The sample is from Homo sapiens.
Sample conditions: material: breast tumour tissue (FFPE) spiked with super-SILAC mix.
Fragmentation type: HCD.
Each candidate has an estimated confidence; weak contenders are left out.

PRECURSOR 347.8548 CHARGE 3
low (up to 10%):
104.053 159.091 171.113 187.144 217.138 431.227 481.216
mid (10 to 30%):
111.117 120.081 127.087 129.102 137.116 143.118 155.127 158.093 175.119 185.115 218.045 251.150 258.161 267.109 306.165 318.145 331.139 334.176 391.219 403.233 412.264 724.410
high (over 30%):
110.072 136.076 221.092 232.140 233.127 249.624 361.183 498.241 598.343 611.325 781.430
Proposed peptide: PYGLLHEGR
Confidence in the match: high, 99%
Monoisotopic mass: 1040.5403 Da
Mass error: +2.1 ppm
Backbone bonds with an ion: 7 of 8
Residues the ladder does not order: P1-Y2
Annotated peaks:
110.072 imm(H)
136.076 imm(Y)
143.118 internal-GL-CO
158.093 y1-NH3+
171.113 internal-GL
175.119 y1+
221.092 internal-YG
232.140 y2+
233.127 a2+
249.624 y4++
251.150 internal-LH
267.109 internal-HE
306.165 y5++
318.145 b3+
334.176 internal-YGL
361.183 y3+
391.219 y7++
403.233 a4+
431.227 b4+
481.216 y4-NH3+
498.241 y4+
611.325 y5+
724.410 y6+
781.430 y7+